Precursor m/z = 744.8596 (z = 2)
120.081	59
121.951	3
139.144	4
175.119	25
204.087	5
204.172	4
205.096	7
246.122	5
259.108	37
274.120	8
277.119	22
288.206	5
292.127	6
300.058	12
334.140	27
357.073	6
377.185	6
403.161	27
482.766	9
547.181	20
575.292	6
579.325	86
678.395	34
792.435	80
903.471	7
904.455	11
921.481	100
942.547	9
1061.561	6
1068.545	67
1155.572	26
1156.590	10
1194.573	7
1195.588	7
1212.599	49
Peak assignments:
y1	175.119
y2	288.206
y5	579.325
y6	678.395
y7	792.435
y8	921.481
y9	1068.545
y10	1155.572
y11	1212.599
b2	277.119
b3	334.140
y8-H2O	903.471
y8-NH3	904.455
y11-NH3	1195.588
b2-H2O	259.108
b4-H2O	403.161
internal-FG	205.096
internal-FGS-H2O	274.120
internal-FGS	292.127
F immonium	120.081
Proposed peptide: [+42.0106]-SFGSFENVGSFIR
Reliability: near certain
Modified residues: acetylation on the N-terminus
Elemental formula: C68H97N17O21
Calculated mass: 1487.7045 Da
Precursor error: +0.1 ppm
Explained intensity: 86%
Stretches of unproven order: S1-F2, G9-F11

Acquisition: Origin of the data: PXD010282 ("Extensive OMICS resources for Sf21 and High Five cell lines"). Species in the dataset: Spodoptera frugiperda and Trichoplusia ni. Experimental condition: strain: High Five; material: cells; extract: tryptic peptides, high pH reversed-phase prefractionated; method: MaxQuant Andromeda peak list, HCD FTMS. Enzymatic digestion was performed using trypsin. The software merged each recognised isotope cluster into one peak at charge 1.